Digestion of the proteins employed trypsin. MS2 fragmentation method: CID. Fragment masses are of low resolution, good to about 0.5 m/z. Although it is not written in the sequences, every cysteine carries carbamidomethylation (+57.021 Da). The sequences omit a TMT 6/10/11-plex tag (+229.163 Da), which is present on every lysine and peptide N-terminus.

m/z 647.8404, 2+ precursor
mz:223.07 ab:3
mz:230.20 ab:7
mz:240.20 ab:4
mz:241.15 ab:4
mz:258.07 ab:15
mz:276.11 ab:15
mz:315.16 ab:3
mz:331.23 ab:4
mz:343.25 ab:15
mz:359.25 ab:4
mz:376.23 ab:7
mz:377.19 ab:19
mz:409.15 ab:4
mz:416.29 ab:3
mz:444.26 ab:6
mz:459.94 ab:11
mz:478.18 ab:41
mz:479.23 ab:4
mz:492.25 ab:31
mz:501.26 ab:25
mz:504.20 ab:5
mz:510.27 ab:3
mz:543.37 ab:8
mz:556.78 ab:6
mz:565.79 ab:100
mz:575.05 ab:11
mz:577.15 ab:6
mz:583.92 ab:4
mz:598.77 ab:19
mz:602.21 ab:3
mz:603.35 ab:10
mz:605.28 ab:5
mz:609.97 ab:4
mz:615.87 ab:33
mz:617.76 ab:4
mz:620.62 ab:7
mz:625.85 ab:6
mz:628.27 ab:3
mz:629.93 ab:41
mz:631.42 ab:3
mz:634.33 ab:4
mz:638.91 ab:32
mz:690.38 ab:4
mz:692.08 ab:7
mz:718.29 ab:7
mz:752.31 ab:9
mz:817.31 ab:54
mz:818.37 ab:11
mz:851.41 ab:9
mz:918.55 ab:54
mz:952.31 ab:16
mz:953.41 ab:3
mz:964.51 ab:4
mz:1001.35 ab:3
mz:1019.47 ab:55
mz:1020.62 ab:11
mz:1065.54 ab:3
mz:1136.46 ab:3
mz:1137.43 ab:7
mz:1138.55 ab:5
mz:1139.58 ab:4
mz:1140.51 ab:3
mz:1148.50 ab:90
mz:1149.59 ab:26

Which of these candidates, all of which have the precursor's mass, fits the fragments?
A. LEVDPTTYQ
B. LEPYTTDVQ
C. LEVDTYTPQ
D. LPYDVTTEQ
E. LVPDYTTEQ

The answer is LPYDVTTEQ, option D. The counts of b and y ions that match are 3 for A, 3 for B, 3 for C, 13 for D and 9 for E.

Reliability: 99%
Identified fragments:
* 258.07 = y2-H2O
* 276.11 = y2
* 315.16 = a1
* 343.25 = b1
* 359.25 = y3-H2O
* 377.19 = y3
* 478.18 = y4
* 479.23 = y4 M+1
* 577.15 = y5
* 603.35 = b3
* 638.91 = p-H2O++
* 690.38 = a4
* 718.29 = b4
* 817.31 = b5
* 818.37 = b5 M+1
* 918.55 = b6
* 952.31 = y8
* 953.41 = y8 M+1
* 1019.47 = b7
* 1020.62 = b7 M+1
* 1148.50 = b8
* 1149.59 = b8 M+1